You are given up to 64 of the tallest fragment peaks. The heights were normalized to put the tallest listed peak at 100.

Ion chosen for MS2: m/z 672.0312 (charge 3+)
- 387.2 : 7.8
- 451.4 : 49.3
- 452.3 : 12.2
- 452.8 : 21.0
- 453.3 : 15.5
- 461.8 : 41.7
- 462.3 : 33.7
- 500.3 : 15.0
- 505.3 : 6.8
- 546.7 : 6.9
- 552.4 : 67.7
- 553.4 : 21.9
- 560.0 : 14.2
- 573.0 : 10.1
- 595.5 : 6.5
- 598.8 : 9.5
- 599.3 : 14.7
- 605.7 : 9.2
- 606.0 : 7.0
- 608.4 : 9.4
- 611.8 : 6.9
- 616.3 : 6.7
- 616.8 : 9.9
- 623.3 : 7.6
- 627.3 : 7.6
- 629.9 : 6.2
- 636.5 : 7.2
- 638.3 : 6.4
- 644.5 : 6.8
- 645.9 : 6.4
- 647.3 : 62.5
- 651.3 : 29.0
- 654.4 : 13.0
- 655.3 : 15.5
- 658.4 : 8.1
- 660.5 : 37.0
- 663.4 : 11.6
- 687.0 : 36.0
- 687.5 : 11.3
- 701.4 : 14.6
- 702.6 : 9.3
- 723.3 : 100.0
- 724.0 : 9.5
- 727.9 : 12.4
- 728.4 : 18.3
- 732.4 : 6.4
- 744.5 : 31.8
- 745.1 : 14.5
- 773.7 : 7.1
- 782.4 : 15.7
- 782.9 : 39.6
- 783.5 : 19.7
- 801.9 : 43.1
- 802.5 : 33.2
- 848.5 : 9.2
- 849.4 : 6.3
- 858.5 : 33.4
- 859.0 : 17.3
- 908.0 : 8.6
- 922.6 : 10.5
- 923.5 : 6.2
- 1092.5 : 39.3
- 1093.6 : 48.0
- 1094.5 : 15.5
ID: (tmtpro)-AEPVFDEPSWTK(tmtpro)
Conf.: 99%
Modifications: a TMTpro tag on the N-terminus and a TMTpro tag on K12
Chemical formula: C81[13C]14H142N16[15N]4O27
Error: +0.7 ppm
Bonds covered: 7 of 11
Protein match: Glutamate--tRNA ligase (gltX, A0A291QH24)
Protein positions: 393-404
Species: Streptomyces formicae
Measured neutral mass: 2013.072 Da
Cleavage: one end was not made by the enzyme
Stretches of unproven order: A1-E2, P3-V4, D6-E7, S9-W10
Assignments: y1 at 451.4; y2 at 552.4; y5 at 922.6; y5^2+ at 461.8; b2 at 505.3; b4 at 701.4; b5 at 848.5; b7 at 1092.5; b7^2+ at 546.7; b8^2+ at 595.5; b11^2+ at 782.4; b9-H2O^2+ at 629.9; y1 isotope at 452.3; y2 isotope at 553.4; b5 isotope at 849.4; y5 isotope at 923.5

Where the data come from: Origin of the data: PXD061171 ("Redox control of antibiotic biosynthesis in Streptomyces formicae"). Source species: Streptomyces formicae. Sample conditions: material: whole-cell biomass; medium: SFM agar; time: 5 days growth. Peptides were generated by digestion with trypsin. How were the spectra acquired? On Orbitrap Eclipse, using CID. Fragments were measured at unit resolution, so match them within 0.5 m/z.